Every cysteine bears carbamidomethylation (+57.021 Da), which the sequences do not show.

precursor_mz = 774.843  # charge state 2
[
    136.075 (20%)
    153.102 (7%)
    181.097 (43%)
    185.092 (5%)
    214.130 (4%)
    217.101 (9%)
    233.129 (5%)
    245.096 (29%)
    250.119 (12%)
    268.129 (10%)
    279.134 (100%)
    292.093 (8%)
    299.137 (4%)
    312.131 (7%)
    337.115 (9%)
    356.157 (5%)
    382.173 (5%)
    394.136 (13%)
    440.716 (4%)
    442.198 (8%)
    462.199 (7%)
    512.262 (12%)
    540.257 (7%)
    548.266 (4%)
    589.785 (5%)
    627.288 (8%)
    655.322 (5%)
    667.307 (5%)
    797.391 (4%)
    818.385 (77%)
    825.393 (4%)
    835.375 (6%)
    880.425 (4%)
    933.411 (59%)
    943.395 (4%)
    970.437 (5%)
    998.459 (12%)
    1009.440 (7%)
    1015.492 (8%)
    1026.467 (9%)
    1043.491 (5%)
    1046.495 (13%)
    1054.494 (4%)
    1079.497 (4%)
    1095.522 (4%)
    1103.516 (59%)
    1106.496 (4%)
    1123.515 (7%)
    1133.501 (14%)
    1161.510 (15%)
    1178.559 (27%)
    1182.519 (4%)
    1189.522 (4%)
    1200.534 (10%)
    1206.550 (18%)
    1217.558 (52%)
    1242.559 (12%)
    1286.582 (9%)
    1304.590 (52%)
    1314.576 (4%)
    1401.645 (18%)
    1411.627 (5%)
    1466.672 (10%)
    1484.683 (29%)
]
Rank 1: M[Oxidation]PSNGIDGRYYPY (confidence 0.99)
Molecular formula: C69H97N17O22S
Backbone bonds with an ion: 9 of 12
Protein: Sodium/potassium-transporting ATPase subunit beta-1 (nkb-1, Q93235)
Location: 245-257
Protein's organism: Caenorhabditis elegans
Residues whose order the peaks leave open: G8-Y10, P12-Y13
Peak identities: [(136.075, "imm. Y"), (181.097, "b2-CH4SO"), (185.092, "PS internal"), (214.130, "GR internal"), (217.101, "a2"), (245.096, "b2"), (268.129, "b3-CH4SO"), (279.134, "y2"), (299.137, "PSN internal"), (356.157, "PSNG internal"), (382.173, "b4-CH4SO"), (442.198, "y3"), (540.257, "GRYY internal"), (667.307, "b7-CH4SO"), (818.385, "y6"), (880.425, "b9-CH4SO"), (933.411, "y7"), (1043.491, "b10-CH4SO"), (1046.495, "y8"), (1103.516, "y9"), (1200.534, "y10-NH3"), (1206.550, "b11-CH4SO"), (1217.558, "y10"), (1286.582, "y11-H2O"), (1304.590, "y11"), (1401.645, "y12")]

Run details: The sample comes from Caenorhabditis elegans. Recorded for this sample: strain: syp-4::ha(ie29); gfp::cosa-1(meIs8); genotype: HA-tagged SYP-4, GFP-tagged COSA-1; material: meiotic nuclei from germline; time: young adult (48 hours after L1); medium: peptone-enriched nematode growth medium with E. coli OP50; treatment: bait: anti-HA antibody (SYP-4::HA); extract: anti-HA immunoprecipitation, in-gel digestion. The proteins underwent chymotrypsin digestion.